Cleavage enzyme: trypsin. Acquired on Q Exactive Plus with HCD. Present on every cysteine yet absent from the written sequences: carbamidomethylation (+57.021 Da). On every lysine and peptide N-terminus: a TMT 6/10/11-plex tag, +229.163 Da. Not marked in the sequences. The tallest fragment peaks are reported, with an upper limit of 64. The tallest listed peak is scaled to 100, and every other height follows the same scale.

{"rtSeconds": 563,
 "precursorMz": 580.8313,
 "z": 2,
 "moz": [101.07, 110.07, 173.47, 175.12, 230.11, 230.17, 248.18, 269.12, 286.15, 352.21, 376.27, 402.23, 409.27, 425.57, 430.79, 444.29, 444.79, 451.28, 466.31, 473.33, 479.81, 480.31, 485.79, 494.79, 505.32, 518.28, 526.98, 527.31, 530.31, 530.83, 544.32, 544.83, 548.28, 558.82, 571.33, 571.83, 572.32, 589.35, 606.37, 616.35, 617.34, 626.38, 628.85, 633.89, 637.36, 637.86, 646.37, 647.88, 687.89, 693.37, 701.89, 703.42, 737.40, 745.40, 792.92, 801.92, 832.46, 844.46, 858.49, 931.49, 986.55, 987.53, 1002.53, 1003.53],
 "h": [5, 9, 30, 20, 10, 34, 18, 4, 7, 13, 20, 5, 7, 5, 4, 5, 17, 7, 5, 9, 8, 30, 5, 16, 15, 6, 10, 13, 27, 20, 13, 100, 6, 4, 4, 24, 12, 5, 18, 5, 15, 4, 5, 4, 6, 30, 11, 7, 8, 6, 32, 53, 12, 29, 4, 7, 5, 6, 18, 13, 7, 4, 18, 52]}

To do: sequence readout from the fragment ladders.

Given a precursor m/z of 580.8313 and a charge of 2+, the neutral mass equals 1159.648 Da.

From a start of water plus a proton (19.018), the y ions read from the C-terminal end:
y1 175.12: +156.10 = R
y ion 544.32: +369.20 = residues left unassigned
y ion 844.46: +300.14 = a gap consistent with H + Y, or N + W
From the last y ion up to MH+: 316.20 = S with the terminal +229.16

The b series goes from the N-terminus, and its starting value is a proton (1.007):
b ion 518.28: +517.27 = residues left unassigned
b ion 617.34: +99.06 = V
b ion 745.40: +128.06 = Q
b ion 858.49: +113.09 = L/I
b ion 986.55: +128.06 = Q
Between the last b ion and the whole peptide (MH+ - H2O): 156.09 = R

Given the precursor mass, the b ion at 518.28 and the y ion at 844.46 break bonds that are 201.08 apart: a gap consistent with N + S

Together the steps give S<gap 201.08>VQLQR, with each open stretch written as its mass. L is written for L/I.

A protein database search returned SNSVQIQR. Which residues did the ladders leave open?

Gap 201.08 -> NS (201.075)
The whole peptide comes to 1159.651 Da, against 1159.648 measured.

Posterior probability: 99%
Peak annotations:
- 101.07: imm. Q
- 175.12: y1+
- 230.17: tag ion
- 286.15: y2-NH3+
- 518.28: b3+
- 544.32: y4+
- 571.83: p-H2O++
- 572.32: p-NH3++
- 589.35: a4+
- 617.34: b4+
- 745.40: b5+
- 844.46: y7+
- 858.49: b6+
- 986.55: b7+